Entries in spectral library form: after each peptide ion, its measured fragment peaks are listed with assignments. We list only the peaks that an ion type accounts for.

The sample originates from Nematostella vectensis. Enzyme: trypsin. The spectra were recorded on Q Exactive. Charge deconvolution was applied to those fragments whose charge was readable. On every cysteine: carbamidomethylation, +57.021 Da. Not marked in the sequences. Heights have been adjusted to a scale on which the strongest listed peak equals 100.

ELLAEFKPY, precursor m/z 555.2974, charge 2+
• 84.045|7 [imm. E-H2O]
• 84.081|11 [imm. K-NH3]
• 86.097|100 [imm. L/I]
• 102.055|8 [a1+]
• 120.081|22 [imm. F]
• 136.076|3 [imm. Y]
• 157.134|12 [int LA-CO]
• 173.093|3 [int AE-CO]
• 185.128|13 [int LA]
• 199.180|3 [int LL-CO]
• 201.087|14 [int AE]
• 215.139|62 [a2+]
• 225.124|9 [b2-H2O+]
• 227.175|2 [int LL]
• 243.134|31 [b2+]
• 249.122|2 [int EF-CO]
• 276.170|38 [int FK]
• 277.118|2 [int EF]
• 279.134|44 [y2+]
• 314.171|12 [int LAE]
• 338.207|16 [b3-H2O+]
• 348.155|7 [int AEF]
• 356.219|4 [b3+]
• 387.204|2 [int EFK-H2O]
• 405.215|3 [int EFK]
• 407.229|10 [y3+]
• 409.243|5 [b4-H2O+]
• 461.240|5 [int LAEF]
• 476.251|3 [int AEFK]
• 665.327|4 [y5-H2O+]
• 683.340|8 [y5+]
• 754.374|12 [y6+]
• 867.460|5 [y7+]
How sure: confident, 99%